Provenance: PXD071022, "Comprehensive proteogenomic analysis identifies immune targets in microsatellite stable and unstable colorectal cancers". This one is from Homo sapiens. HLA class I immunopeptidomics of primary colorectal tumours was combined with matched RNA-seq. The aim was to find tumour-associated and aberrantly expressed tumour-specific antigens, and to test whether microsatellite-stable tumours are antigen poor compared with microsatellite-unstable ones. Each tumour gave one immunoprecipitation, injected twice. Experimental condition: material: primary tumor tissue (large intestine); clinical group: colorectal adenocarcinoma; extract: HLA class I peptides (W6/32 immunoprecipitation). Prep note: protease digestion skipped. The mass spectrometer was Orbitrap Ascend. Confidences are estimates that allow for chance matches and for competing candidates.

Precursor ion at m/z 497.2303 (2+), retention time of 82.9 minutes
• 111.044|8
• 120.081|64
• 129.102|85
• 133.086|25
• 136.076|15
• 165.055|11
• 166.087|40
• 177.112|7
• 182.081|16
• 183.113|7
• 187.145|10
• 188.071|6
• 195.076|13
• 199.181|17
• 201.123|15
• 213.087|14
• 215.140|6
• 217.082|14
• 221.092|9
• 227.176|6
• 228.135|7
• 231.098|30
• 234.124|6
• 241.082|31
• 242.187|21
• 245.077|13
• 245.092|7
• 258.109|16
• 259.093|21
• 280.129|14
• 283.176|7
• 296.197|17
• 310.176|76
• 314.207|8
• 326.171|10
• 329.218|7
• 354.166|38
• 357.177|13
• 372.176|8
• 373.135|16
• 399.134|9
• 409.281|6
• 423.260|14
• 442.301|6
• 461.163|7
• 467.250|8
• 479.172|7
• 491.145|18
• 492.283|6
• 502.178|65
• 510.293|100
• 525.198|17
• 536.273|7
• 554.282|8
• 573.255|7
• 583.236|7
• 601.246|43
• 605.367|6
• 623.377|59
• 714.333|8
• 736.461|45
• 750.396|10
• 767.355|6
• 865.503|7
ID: DEQEVINF (near certain, 99%)
Mods: none; Precursor mass error: +1.0 ppm; Bonds covered: 6 of 7; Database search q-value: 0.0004; From protein: CCR4-NOT transcription complex subunit 9 (CNOT9, Q92600); Residues whose order the peaks leave open: D1-E2
Marked peaks:
502.178 b4
120.081 imm F
601.246 b5
166.087 y1
373.135 b3
280.129 y2
217.082 a2
245.077 b2
357.177 internal QEV
714.333 b6
573.255 a5
583.236 b5-H2O
492.283 y4
Looks chimeric with: EELLSLKY/2 at m/z 497.78, with y1 182.081, b2 259.093, y2 310.176, b3 372.176, y3 423.260, y4 510.293, y5 623.377, y6 736.461, y7 865.503